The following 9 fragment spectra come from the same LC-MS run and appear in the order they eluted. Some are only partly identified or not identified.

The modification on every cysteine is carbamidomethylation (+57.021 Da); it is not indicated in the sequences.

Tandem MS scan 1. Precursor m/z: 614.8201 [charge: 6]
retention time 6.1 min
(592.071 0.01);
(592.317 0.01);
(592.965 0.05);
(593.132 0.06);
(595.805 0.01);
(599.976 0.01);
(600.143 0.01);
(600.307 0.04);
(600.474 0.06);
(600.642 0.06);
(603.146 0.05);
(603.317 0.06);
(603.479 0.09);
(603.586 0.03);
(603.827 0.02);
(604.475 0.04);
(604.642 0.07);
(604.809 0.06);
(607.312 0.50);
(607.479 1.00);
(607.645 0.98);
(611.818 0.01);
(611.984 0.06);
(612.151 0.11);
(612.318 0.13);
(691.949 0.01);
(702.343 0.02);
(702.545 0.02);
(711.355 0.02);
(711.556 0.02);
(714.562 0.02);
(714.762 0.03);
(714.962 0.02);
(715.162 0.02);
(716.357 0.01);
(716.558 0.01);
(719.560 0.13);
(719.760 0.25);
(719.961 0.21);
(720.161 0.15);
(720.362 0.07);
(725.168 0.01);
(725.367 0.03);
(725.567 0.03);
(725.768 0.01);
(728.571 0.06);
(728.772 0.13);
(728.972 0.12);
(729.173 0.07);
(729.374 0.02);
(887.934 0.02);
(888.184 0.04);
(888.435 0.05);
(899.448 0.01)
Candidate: unidentified

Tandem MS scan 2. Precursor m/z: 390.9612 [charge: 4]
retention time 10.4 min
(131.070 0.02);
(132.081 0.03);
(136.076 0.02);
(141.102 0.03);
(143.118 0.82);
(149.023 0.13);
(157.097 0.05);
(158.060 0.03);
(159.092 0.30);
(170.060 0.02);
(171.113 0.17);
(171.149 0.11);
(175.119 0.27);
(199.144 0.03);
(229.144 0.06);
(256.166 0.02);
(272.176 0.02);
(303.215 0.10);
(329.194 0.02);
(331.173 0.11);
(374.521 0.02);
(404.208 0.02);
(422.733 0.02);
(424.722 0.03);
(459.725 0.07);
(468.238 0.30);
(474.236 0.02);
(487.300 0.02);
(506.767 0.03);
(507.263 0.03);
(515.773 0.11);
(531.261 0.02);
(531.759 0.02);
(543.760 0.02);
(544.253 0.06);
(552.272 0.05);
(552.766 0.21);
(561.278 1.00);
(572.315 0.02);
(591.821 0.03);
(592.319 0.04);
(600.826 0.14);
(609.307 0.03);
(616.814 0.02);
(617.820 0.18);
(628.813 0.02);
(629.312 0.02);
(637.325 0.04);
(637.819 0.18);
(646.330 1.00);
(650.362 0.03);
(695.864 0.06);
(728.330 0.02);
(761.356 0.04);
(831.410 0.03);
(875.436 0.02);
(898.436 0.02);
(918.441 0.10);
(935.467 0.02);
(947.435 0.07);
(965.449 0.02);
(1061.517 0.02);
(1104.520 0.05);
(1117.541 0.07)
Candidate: unknown

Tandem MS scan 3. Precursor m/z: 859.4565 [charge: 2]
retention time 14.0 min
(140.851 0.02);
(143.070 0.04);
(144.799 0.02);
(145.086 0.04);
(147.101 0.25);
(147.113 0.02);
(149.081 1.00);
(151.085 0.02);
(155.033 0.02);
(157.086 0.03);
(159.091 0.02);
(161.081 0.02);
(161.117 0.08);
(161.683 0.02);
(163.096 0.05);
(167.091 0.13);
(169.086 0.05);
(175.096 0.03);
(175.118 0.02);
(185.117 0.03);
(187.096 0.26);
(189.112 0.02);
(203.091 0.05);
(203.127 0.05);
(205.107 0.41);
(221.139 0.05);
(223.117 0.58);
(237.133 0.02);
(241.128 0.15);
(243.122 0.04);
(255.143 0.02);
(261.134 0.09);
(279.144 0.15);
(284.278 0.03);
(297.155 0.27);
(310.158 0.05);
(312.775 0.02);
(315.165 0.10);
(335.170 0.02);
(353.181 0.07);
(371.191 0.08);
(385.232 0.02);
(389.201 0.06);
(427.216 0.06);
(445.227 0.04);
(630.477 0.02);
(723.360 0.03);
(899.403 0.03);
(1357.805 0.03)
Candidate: not identified

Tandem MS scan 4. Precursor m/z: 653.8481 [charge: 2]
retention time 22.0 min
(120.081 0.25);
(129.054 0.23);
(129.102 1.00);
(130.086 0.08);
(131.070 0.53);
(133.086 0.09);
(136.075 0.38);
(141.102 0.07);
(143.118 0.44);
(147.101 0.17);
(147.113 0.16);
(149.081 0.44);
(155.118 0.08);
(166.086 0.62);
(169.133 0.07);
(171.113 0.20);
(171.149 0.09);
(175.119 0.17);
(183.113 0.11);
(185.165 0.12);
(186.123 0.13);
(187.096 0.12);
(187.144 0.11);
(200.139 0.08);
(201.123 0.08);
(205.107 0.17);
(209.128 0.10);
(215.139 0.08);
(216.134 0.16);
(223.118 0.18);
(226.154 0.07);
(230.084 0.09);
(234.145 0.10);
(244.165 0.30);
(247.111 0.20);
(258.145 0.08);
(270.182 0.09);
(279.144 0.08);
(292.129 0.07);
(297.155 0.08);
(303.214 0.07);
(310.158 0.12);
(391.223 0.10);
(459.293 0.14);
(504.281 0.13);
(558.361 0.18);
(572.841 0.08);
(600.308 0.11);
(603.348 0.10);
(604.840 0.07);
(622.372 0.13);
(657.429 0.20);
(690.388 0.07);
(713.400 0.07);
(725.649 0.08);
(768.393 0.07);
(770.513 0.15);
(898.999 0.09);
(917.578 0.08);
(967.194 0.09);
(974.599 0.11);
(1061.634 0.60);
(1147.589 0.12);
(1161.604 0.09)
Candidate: no reliable match

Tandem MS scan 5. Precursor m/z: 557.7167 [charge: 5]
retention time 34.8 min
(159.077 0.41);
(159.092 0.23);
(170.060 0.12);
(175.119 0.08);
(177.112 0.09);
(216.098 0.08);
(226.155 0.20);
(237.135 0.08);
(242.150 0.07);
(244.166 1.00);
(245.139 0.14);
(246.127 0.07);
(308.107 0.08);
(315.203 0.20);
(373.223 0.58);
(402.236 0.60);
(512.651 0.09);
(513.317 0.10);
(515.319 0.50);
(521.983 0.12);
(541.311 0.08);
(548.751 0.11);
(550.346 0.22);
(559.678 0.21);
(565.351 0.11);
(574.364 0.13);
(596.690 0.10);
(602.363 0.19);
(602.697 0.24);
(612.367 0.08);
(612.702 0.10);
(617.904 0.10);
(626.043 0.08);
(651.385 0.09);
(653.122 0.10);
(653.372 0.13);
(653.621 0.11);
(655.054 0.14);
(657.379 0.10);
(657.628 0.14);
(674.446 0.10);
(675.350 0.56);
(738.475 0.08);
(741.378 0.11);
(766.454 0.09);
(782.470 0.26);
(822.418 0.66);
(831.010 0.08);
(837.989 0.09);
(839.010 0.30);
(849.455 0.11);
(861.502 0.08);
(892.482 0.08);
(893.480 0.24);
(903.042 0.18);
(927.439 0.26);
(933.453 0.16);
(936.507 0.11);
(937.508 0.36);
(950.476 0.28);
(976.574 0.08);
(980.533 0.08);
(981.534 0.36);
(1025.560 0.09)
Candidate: no peptide assigned

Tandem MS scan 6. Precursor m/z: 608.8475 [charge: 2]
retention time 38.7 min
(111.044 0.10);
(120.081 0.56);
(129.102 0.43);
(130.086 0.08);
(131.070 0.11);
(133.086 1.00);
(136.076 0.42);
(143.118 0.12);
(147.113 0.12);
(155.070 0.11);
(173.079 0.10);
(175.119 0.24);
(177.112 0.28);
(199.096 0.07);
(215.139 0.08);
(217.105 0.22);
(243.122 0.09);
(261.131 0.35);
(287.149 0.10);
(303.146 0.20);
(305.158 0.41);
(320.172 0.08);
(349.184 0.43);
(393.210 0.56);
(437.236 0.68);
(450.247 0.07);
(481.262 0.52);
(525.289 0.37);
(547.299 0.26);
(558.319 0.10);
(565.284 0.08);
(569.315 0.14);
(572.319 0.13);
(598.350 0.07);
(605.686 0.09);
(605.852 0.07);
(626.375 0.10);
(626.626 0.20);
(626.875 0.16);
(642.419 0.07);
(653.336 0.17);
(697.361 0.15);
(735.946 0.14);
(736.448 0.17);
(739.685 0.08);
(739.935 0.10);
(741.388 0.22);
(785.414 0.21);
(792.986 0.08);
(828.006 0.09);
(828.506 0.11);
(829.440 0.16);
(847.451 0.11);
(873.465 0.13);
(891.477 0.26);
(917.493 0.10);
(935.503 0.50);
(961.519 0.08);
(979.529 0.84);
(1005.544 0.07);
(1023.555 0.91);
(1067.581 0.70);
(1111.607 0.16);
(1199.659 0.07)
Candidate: none found

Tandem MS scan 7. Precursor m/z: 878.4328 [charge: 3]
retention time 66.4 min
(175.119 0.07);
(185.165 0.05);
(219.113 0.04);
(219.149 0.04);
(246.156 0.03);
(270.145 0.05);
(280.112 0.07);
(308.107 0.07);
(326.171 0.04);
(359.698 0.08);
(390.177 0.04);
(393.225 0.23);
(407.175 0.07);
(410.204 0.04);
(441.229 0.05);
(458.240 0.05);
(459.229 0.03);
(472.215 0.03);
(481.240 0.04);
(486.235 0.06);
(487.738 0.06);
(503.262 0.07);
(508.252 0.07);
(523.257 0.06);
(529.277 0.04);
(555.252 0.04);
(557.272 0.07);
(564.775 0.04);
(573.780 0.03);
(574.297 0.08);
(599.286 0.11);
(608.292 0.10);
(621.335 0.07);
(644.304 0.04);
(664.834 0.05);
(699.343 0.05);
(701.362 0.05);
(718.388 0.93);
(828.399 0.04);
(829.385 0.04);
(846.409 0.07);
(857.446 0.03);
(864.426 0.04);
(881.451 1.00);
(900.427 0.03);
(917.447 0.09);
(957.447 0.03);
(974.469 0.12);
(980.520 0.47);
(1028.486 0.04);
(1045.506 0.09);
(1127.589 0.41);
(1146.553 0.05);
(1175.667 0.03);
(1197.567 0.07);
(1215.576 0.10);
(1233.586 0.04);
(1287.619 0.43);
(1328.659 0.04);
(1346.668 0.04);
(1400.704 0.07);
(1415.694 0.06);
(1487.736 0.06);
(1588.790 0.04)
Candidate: not identified

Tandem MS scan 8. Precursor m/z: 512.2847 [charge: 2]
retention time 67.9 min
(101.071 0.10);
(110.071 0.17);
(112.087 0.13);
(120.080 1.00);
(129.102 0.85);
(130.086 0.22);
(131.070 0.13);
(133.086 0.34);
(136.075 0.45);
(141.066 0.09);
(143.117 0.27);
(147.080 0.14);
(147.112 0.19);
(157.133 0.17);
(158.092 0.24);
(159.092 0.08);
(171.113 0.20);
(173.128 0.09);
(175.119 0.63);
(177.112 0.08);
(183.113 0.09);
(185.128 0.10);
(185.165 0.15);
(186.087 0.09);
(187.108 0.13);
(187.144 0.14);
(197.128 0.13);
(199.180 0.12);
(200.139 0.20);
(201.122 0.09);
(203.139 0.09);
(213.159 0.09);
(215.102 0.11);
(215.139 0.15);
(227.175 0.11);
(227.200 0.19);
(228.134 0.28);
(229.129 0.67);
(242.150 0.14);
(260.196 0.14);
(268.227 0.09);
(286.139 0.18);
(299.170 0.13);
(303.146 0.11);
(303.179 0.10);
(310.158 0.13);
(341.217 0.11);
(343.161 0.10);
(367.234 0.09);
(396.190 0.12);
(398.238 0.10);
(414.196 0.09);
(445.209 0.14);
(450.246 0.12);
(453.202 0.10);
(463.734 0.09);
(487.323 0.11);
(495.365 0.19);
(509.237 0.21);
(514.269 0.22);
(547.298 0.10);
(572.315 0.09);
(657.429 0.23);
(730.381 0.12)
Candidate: unassigned

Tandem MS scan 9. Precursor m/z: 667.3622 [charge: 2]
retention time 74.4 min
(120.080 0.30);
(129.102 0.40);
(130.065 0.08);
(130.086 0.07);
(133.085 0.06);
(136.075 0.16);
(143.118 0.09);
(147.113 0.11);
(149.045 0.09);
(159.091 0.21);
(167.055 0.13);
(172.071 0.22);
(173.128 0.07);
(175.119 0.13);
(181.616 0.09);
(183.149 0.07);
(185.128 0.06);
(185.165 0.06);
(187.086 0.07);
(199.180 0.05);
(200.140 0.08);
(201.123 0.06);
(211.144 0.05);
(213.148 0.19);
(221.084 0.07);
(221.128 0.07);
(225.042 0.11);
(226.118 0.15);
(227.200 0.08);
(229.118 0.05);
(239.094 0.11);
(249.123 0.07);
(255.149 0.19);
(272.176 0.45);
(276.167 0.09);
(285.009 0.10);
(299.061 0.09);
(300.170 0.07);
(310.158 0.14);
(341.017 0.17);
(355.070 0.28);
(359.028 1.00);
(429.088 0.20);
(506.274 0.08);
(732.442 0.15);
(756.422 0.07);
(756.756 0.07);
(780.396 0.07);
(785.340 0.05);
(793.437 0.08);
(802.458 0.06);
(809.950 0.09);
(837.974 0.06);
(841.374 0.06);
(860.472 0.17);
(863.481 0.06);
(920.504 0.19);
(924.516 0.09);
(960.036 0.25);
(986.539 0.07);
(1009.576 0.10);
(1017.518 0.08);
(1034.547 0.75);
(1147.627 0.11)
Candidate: WINGMLLSMLR - confident
PTMs: none
From protein: Nedd8-activating enzyme E1 catalytic subunit (Uba3, Q9V6U8)
Fragment ions: {"159.09": "Imm-W", "175.12": "y1", "272.18": "a2", "300.17": "b2", "506.27": "y4", "732.44": "y6", "863.48": "y7", "920.50": "y8", "1017.52": "y9-NH3", "1034.55": "y9", "1147.63": "y10"}

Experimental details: Species of origin: Drosophila melanogaster. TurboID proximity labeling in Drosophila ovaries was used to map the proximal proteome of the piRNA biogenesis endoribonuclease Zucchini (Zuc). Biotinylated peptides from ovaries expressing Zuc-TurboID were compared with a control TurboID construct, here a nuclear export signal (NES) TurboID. Digestion: trypsin. Fragment spectra were generated by HCD and measured on Orbitrap Eclipse.